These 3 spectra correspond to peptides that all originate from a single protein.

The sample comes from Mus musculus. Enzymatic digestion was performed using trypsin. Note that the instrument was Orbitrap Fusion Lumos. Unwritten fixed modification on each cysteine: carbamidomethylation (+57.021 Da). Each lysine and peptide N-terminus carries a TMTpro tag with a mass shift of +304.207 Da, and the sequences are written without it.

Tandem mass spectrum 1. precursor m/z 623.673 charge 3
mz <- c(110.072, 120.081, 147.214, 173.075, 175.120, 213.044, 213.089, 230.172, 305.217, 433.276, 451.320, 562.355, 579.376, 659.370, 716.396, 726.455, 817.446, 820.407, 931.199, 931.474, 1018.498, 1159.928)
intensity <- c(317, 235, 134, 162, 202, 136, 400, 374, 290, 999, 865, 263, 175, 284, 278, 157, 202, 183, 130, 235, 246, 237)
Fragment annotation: y1+ +K at 451.320; y2+ +Q at 579.376; y3+ +F at 726.455; b1+ +Q at 433.276; b3+ +PE at 659.370; b4+ +G at 716.396; b5+ +T at 817.446; b6+ +N at 931.474; y2-NH3+ at 562.355; internal PD at 213.089; Imm-F at 120.081; intact tag at 305.217
Possible identities:
1. QPEGTNPDFQK	confident

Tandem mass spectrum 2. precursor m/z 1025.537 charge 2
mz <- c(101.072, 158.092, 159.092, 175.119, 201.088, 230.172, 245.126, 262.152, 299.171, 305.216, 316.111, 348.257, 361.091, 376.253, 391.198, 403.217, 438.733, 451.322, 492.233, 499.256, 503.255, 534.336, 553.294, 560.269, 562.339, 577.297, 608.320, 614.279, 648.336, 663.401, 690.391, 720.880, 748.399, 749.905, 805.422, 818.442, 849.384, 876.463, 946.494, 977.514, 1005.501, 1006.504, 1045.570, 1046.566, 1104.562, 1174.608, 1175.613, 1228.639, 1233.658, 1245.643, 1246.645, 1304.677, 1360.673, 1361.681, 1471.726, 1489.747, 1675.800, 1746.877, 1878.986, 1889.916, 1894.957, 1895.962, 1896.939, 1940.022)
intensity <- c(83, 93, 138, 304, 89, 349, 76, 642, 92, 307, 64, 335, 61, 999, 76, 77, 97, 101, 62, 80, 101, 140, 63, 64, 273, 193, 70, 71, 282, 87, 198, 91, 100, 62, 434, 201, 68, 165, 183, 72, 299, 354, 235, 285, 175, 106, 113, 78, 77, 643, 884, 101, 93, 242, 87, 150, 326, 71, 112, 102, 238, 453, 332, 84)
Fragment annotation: y1+ +R at 175.119; y2+ +S at 262.152; y3+ +E at 391.198; y5+ +SV at 577.297; y6+ +A at 648.336; y8+ +AV at 818.442; y9+ +Q at 946.494; y10+ +V at 1045.570; y11+ +E at 1174.608; y12+ +A at 1245.643; y13+ +D at 1360.673; b1+ +A at 376.253; b2+ +W at 562.339; b3+ +Q at 690.391; b4+ +D at 805.422; b5+ +A at 876.463; b6+ +E at 1005.501; b7+ +V at 1104.562; y1-NH3+ at 158.092; y2-NH3+ at 245.126; y5-NH3+ at 560.269; y12-NH3+ at 1228.639; y14-NH3+ at 1471.726; a1+ at 348.257; a2+ at 534.336; internal AE at 201.088; internal VQA at 299.171; Imm-Q at 101.072; Imm-W at 159.092; intact tag at 305.216; b6+ isotope at 1006.504; y10+ isotope at 1046.566; y11+ isotope at 1175.613; y12+ isotope at 1246.645
Possible identities:
1. AWQDAEVQAVASVESR	confident

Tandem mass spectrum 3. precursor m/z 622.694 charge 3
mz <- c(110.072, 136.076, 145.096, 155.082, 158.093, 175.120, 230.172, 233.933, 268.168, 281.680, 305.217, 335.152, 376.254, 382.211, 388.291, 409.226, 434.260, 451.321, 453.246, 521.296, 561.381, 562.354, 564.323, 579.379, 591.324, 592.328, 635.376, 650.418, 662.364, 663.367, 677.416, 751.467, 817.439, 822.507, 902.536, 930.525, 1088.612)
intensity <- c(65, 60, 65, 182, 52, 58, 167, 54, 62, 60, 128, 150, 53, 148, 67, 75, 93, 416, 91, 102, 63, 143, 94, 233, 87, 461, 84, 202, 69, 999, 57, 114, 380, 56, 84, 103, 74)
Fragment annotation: y1+ +K at 451.321; y2+ +Q at 579.379; y3+ +A at 650.418; y4+ +T at 751.467; y5+ +A at 822.507; b1+ +E at 434.260; b2+ +S at 521.296; b3+ +A at 592.328; b4+ +A at 663.367; b6+ +PG at 817.439; b7+ +L at 930.525; y2-NH3+ at 562.354; y2-NH3++ at 281.680; a7+ at 902.536; internal PG at 155.082; internal PGL at 268.168; internal PGLN at 382.211; internal PGLNA at 453.246; intact tag at 305.217
Possible identities:
1. ESAAPGLNATAQK	confident

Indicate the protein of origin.
G protein-regulated inducer of neurite outgrowth 3 (Gprin3, Q8BWS5).

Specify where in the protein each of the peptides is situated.
ESAAPGLNATAQK (105-117), AWQDAEVQAVASVESR (307-322), QPEGTNPDFQK (443-453).

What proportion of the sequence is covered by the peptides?
40 out of 763 residues (5%).